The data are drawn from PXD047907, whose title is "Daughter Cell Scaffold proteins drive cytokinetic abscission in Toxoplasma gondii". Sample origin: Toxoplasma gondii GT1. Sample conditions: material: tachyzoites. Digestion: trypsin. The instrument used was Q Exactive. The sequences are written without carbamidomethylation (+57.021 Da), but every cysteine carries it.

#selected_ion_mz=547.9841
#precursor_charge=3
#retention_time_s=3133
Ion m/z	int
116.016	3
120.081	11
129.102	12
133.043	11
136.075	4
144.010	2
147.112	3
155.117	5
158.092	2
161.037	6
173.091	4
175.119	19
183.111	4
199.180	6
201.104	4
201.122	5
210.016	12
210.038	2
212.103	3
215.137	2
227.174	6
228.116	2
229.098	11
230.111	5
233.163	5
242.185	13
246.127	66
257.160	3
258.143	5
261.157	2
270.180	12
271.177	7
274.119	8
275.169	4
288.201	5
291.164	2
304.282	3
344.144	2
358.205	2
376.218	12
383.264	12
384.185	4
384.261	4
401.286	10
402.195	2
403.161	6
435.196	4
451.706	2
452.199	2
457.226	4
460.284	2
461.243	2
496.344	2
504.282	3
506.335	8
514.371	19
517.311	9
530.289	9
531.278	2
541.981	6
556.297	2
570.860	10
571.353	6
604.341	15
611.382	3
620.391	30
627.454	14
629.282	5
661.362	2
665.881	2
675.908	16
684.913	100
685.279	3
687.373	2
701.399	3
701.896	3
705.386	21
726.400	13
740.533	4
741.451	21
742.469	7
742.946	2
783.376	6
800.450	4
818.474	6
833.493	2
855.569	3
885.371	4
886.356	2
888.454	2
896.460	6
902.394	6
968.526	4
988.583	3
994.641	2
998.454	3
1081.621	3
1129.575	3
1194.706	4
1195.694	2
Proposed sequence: CLEVERDILLLLR
Certainty: very high, 99%
Elemental formula: C72H128N20O21S; Theoretical neutral mass: 1640.9284 Da; Matched intensity: 53%; Backbone bonds with an ion: 12 of 12; Protein match: Signal recognition particle subunit SRP68 (TGGT1_258070, S7UYW4); Location: 425-437; Protein's organism: Toxoplasma gondii; Neutral mass: 1640.930 Da; Residues the ladder does not order: none
Marked peaks: 133.043 -> a1 | 158.092 -> y1-NH3 | 175.119 -> y1 | 199.180 -> internal IL-CO | 227.174 -> internal IL | 246.127 -> a2 | 271.177 -> y2-NH3 | 274.119 -> b2 | 288.201 -> y2 | 384.261 -> y3-NH3 | 401.286 -> y3 | 403.161 -> b3 | 451.706 -> b7++ | 506.335 -> y8++ | 514.371 -> y4 | 541.981 -> p-H2O+++ | 570.860 -> y9++ | 611.382 -> y10-H2O++ | 620.391 -> y10++ | 627.454 -> y5 | 675.908 -> y11-H2O++ | 684.913 -> y11++ | 740.533 -> y6 | 741.451 -> y12++ | 855.569 -> y7 | 885.371 -> b7-NH3 | 902.394 -> b7 | 994.641 -> y8-NH3 | 998.454 -> b8-NH3